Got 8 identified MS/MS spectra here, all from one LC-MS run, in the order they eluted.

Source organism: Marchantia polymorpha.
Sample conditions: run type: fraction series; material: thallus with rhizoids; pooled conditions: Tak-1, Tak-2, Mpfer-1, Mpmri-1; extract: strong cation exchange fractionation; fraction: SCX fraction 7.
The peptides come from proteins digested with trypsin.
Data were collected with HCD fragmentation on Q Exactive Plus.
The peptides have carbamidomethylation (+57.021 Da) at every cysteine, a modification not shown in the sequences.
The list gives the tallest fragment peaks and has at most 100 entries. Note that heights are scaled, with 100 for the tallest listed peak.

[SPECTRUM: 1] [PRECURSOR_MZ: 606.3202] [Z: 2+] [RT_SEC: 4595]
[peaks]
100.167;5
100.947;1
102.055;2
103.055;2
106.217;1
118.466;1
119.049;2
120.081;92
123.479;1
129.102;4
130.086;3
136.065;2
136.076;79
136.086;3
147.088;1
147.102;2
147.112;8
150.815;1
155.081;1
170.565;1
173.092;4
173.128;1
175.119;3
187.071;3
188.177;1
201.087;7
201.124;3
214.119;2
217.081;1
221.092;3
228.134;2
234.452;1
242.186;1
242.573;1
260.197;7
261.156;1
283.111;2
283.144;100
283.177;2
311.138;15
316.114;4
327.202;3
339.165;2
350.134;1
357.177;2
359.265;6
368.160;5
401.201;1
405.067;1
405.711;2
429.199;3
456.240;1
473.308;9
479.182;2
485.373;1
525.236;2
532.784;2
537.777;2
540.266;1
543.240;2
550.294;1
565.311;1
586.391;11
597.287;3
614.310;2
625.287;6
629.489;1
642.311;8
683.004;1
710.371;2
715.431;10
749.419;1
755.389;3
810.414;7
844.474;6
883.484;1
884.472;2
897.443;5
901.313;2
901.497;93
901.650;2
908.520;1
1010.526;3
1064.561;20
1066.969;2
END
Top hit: FYGEELNVLK - 99%
Precursor error: +2.0 ppm | Share of listed intensity explained: 81% | Stretches of unproven order: none
Explained peaks:
102.06 imm E
120.08 imm F
129.10 y1-H2O
130.09 y1-NH3
136.08 imm Y
147.11 y1
187.07 int GE
214.12 int NV
221.09 int YG
228.13 int LN
242.19 y2-H2O
260.20 y2
283.14 a2
311.14 b2
316.11 int GEE
327.20 int LNV
339.17 int ELN-H2O
350.13 int YGE
357.18 int ELN
359.27 y3
368.16 b3
429.20 int GEEL
473.31 y4
532.78 y9++
586.39 y5
715.43 y6
844.47 y7
883.48 y8-H2O
884.47 y8-NH3
901.50 y8
1064.56 y9

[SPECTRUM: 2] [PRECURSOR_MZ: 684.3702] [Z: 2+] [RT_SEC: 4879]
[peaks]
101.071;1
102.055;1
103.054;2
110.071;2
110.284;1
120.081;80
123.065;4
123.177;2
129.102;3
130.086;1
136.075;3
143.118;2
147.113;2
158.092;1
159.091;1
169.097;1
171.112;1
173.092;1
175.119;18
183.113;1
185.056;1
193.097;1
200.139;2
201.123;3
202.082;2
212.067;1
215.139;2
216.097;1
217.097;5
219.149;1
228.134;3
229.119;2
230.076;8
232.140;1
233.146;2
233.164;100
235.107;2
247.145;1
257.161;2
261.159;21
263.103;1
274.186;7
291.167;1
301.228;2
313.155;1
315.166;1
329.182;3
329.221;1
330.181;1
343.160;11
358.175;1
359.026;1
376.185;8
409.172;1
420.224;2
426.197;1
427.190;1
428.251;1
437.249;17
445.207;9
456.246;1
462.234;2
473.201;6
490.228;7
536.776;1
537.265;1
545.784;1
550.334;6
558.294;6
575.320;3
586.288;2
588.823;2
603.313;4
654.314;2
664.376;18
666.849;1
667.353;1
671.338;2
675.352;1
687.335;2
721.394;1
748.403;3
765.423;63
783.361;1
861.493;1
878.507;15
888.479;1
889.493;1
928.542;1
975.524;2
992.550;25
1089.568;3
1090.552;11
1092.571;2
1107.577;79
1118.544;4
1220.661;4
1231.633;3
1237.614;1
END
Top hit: FIDNLTNIYVR - 99%
Precursor error: +1.0 ppm | Share of listed intensity explained: 85% | Stretches of unproven order: none
Explained peaks:
120.08 imm F
136.08 imm Y
158.09 y1-NH3
175.12 y1
200.14 int NL-CO
201.12 int ID-CO
202.08 int DN-CO
215.14 int LT
216.10 int TN
228.13 int NL
229.12 int ID
230.08 int DN
233.16 a2
257.16 y2-NH3
261.16 b2
274.19 y2
329.18 int NLT
343.16 int IDN
358.18 b3-H2O
376.19 b3
420.22 y3-NH3
437.25 y3
456.25 int IDNL
462.23 a4
473.20 b4-NH3
490.23 b4
545.78 y9-NH3++
550.33 y4
575.32 a5
586.29 b5-NH3
603.31 b5
664.38 y5
687.34 b6-NH3
748.40 y6-NH3
765.42 y6
878.51 y7
975.52 y8-NH3
992.55 y8
1089.57 y9-H2O
1090.55 y9-NH3
1107.58 y9
1220.66 y10

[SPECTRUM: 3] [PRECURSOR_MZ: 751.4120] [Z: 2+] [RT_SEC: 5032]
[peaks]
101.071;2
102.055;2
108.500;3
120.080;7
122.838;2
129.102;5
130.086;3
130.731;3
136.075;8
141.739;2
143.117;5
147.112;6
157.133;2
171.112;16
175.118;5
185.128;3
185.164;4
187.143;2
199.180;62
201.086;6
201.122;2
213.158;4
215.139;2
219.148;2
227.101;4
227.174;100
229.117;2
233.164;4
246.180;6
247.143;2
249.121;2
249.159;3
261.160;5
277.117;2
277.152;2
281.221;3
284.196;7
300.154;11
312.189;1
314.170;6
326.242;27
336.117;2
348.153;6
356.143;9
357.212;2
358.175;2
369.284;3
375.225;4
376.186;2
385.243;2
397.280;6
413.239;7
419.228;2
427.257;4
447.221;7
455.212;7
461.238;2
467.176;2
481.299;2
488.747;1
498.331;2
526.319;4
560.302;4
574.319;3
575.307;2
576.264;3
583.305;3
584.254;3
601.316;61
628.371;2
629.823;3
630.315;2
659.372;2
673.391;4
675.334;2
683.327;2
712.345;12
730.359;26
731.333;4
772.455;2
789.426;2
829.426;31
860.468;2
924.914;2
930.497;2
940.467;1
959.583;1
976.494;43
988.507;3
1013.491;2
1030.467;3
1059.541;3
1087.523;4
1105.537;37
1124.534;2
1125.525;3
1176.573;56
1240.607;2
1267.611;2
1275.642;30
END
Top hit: LLVAEFVEPEEVK - 99%
Precursor error: +1.3 ppm | Share of listed intensity explained: 83% | Stretches of unproven order: P9-E10
Explained peaks:
102.06 imm E
120.08 imm F
129.10 y1-H2O
130.09 y1-NH3
143.12 int VA-CO
147.11 y1
171.11 int VA
185.16 int LV-CO
199.18 a2
201.09 int AE
201.12 int VE-CO
213.16 int LV
219.15 int FV-CO
227.10 int EP
227.17 b2
229.12 int VE
246.18 y2
247.14 int FV
249.12 int EF-CO
277.12 int EF
284.20 int LVA
300.15 int VAE
326.24 b3
348.15 int AEF
356.14 int EPE
357.21 y3-H2O
358.18 int EFV-H2O
369.28 a4
375.23 y3
376.19 int EFV
397.28 b4
413.24 int LVAE
447.22 int VAEF
455.21 int VEPE
488.75 y8++
526.32 b5
583.31 y5-H2O
601.32 y5
673.39 b6
712.35 y6-H2O
730.36 y6
772.46 b7
829.43 y7
976.49 y8
1087.52 y9-H2O
1105.54 y9
1176.57 y10
1275.64 y11

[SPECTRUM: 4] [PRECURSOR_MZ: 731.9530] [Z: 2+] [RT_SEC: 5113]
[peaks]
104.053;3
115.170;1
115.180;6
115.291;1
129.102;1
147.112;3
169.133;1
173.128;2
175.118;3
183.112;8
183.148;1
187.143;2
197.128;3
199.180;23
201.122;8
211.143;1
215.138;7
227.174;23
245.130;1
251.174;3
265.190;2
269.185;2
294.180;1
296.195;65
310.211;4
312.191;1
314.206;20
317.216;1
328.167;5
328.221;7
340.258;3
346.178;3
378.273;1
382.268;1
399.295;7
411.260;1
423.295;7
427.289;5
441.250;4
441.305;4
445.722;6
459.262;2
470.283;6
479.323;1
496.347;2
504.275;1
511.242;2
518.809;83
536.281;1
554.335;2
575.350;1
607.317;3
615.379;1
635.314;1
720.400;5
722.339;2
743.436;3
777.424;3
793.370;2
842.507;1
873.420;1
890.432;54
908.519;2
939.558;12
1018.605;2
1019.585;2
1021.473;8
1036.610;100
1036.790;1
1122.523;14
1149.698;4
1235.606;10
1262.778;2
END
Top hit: VTLLPPVQNAIGIK - 99%
Precursor error: -0.3 ppm | Share of listed intensity explained: 70% | Stretches of unproven order: V1-T2, N9-I11, G12-I13
Explained peaks:
129.10 y1-H2O
147.11 y1
169.13 int PV-CO
173.13 a2
183.11 b2-H2O
183.15 int LP-CO
187.14 int TL-CO
197.13 int PV
199.18 int LL-CO
201.12 b2
211.14 int LP
215.14 int TL
227.17 int LL
294.18 int PPV
296.20 b3-H2O
310.21 int TLL-H2O
314.21 b3
317.22 y3
328.22 int TLL
399.30 a4
427.29 b4
470.28 y9++
518.81 y10++
536.28 int PPVQN
575.35 y11++
607.32 int PPVQNA
615.38 y6
743.44 y7
842.51 y8
939.56 y9
1019.59 y10-NH3
1036.61 y10
1149.70 y11
1262.78 y12

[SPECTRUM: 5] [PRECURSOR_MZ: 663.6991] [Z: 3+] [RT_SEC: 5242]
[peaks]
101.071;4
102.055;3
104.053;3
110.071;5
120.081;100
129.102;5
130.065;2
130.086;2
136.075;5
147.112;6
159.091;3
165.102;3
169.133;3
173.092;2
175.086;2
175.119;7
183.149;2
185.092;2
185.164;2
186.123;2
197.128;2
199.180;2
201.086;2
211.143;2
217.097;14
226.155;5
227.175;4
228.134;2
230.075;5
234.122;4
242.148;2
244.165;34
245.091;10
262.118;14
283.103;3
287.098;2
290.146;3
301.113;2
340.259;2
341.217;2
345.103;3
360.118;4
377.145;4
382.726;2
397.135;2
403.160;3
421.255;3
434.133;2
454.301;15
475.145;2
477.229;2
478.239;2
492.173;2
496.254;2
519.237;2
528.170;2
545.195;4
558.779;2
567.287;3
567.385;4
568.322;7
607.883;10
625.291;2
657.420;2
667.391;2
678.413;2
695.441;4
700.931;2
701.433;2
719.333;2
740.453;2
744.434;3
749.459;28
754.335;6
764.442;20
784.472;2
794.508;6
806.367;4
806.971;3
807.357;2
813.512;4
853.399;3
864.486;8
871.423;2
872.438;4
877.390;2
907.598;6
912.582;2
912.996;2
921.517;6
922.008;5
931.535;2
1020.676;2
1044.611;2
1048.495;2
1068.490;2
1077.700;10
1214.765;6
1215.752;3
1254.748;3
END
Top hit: FNDDPSVHGILVQLPLPK - 99%
Precursor error: +1.2 ppm | Share of listed intensity explained: 67% | Stretches of unproven order: P15-L16
Explained peaks:
101.07 imm Q
110.07 imm H
120.08 imm F
129.10 y1-H2O
130.09 y1-NH3
147.11 y1
183.15 int LP-CO
185.09 int PS
199.18 int IL-CO
211.14 int LP
226.16 y2-H2O
227.18 int IL
228.13 int VQ
230.08 int ND
234.12 a2
242.15 int QL
244.17 y2
245.09 b2-NH3
262.12 b2
341.22 int LVQ
345.10 int NDD
360.12 b3-NH3
377.15 b3
421.26 int HGIL
454.30 y4
475.15 b4-NH3
478.24 int PSVHG
492.17 b4
567.39 y5
607.88 y11++
657.42 y12++
678.41 y6-NH3
695.44 y6
700.93 y13++
701.43 y13++ M+1
740.45 y14-H2O++
749.46 y14++
794.51 y7
806.97 y15++
864.49 y16++
907.60 y8
913.00 b17-H2O++
921.52 y17++
1020.68 y9
1077.70 y10
1214.77 y11

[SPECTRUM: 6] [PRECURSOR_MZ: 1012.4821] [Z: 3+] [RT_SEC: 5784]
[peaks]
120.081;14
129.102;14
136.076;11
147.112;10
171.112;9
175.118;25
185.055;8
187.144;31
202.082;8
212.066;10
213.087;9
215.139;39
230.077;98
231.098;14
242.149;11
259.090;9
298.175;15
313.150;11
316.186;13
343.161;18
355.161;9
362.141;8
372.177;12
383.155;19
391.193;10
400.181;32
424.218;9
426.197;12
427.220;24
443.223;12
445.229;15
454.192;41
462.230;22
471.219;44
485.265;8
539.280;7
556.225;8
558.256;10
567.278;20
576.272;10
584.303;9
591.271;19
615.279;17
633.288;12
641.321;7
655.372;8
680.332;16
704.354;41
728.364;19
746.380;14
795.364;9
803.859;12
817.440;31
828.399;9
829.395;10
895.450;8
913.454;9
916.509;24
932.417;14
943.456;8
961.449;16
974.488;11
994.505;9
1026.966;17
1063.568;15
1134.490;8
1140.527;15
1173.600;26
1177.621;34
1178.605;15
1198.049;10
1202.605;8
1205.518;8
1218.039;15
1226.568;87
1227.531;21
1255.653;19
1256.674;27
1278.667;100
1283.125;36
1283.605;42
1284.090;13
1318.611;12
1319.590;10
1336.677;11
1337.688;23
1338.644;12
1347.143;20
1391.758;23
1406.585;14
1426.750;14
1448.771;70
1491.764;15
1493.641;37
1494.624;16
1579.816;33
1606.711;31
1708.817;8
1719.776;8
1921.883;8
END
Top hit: DNLGAIGDNLMTTILSSNAAMHDQQYNK - 99%
Precursor error: +4.0 ppm | Share of listed intensity explained: 42% | Stretches of unproven order: D1-N2, N9-L10, T12-I14, A20-M21, Y26-N27
Explained peaks:
129.10 y1-H2O
136.08 imm Y
147.11 y1
202.08 a2
212.07 b2-H2O
230.08 b2
242.15 int LGA
298.18 int TTI-H2O
316.19 int TTI
343.16 b3
383.16 b4-NH3
400.18 b4
424.22 y3
443.22 a5
454.19 b5-NH3
471.22 b5
567.28 b6-NH3
584.30 b6
641.32 b7
680.33 y5
795.36 y6
803.86 y14++
932.42 y7
961.45 y17++
1026.97 y18++
1134.49 y9
1140.53 y20++
1198.05 y21++
1205.52 y10
1218.04 y22-NH3++
1226.57 y22++
1283.13 y23++
1318.61 y24++
1319.59 y11
1338.64 y25-NH3++
1347.14 y25++
1406.59 y12
1493.64 y13
1606.71 y14
1921.88 y17

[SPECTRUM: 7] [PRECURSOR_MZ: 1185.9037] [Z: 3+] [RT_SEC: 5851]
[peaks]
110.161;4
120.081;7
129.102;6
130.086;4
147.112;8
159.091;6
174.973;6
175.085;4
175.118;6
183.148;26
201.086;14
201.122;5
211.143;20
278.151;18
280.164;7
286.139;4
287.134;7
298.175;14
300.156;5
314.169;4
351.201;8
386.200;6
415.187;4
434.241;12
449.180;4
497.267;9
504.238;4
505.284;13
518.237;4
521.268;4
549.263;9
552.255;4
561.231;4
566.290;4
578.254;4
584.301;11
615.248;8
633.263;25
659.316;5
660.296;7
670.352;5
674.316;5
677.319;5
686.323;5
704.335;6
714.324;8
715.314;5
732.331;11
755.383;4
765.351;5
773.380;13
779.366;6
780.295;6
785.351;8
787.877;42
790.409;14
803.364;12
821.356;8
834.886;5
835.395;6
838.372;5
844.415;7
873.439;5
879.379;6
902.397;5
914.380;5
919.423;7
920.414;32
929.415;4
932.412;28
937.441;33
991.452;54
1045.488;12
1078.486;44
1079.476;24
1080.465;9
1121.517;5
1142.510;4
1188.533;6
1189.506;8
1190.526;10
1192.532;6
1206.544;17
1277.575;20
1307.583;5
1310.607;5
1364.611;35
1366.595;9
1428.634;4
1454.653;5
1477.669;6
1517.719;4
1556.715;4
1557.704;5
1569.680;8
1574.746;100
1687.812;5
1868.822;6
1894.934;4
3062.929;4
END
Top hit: VTANYGALM[+15.9949]PSWFDVAELPISAQSPEMEAGVMK - 99%
Precursor error: +3.4 ppm | Share of listed intensity explained: 73% | Stretches of unproven order: V1-T2, A3-N4, G6-A7, P10-S11, V15-E17, P25-E26, M27-E28, G30-V31
Explained peaks:
120.08 imm F
129.10 y1-H2O
130.09 y1-NH3
147.11 y1
159.09 imm W
183.15 int LP-CO
201.09 int AE
201.12 b2
211.14 int LP
278.15 y2
280.16 int PIS-H2O
286.14 int DVA
287.13 int TAN
298.18 int PIS
300.16 int VAE
314.17 int AEL
386.20 b4
434.24 y4
449.18 int WFD
497.27 int PISAQ
505.28 y5
518.24 int PSWF
521.27 a5
549.26 b5
584.30 int PISAQS
633.26 int PSWFD
659.32 b7-H2O
660.30 b7-NH3
677.32 b7
732.33 int PSWFDV
765.35 y7
773.38 b8-NH3
779.37 y15-NH3++
787.88 y15++
790.41 b8
844.42 y16++
873.44 b9-CH4SO
919.42 b9-H2O
920.41 b9-NH3
937.44 b9
991.45 y9
1078.49 y10
1121.52 b11
1188.53 y11-H2O
1189.51 y11-NH3
1206.54 y11
1277.58 y12
1307.58 b12
1364.61 y13
1454.65 b13
1477.67 y14
1556.72 y15-H2O
1557.70 y15-NH3
1569.68 b14
1574.75 y15
1687.81 y16
1868.82 b17

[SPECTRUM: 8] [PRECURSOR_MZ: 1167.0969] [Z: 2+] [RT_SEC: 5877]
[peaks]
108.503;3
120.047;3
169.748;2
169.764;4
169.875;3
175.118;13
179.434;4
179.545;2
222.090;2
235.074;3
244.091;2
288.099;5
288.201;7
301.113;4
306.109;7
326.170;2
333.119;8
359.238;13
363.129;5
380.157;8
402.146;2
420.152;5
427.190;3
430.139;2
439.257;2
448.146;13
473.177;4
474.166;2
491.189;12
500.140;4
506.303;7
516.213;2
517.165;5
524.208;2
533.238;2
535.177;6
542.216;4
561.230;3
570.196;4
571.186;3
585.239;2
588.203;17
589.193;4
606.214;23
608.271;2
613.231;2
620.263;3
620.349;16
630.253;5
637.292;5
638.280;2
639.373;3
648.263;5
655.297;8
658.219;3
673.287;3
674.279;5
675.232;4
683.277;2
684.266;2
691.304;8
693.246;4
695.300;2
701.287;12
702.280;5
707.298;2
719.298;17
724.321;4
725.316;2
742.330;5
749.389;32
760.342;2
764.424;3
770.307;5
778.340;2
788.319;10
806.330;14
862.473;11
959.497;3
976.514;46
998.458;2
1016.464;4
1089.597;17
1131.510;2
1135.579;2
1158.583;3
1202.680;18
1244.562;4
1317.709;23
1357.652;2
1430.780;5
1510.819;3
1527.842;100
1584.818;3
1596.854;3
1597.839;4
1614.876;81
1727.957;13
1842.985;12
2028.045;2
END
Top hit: ASM[+15.9949]GQDISPIDLINIENFALR - 99%
Precursor error: +2.5 ppm | Share of listed intensity explained: 80% | Stretches of unproven order: A1-M3
Explained peaks:
175.12 y1
235.07 int SM[+15.9949]
244.09 int QD
288.10 b3-H2O
288.20 y2
301.11 int GQD
306.11 b3
326.17 int PID
333.12 int M[+15.9949]GQ
359.24 y3
363.13 b4
420.15 int SM[+15.9949]GQ
427.19 b5-CH4SO
448.15 int M[+15.9949]GQD
473.18 b5-H2O
474.17 b5-NH3
491.19 b5
506.30 y4
542.22 b6-CH4SO
588.20 b6-H2O
589.19 b6-NH3
606.21 b6
620.35 y5
655.30 b7-CH4SO
691.30 a7
701.29 b7-H2O
719.30 b7
742.33 b8-CH4SO
749.39 y6
764.42 y13++
778.34 a8
788.32 b8-H2O
806.33 b8
862.47 y7
976.51 y8
998.46 b10-H2O
1016.46 b10
1089.60 y9
1202.68 y10
1317.71 y11
1357.65 b13
1430.78 y12
1510.82 y13-NH3
1527.84 y13
1596.85 y14-H2O
1597.84 y14-NH3
1614.88 y14
1727.96 y15
1842.99 y16
2028.05 y18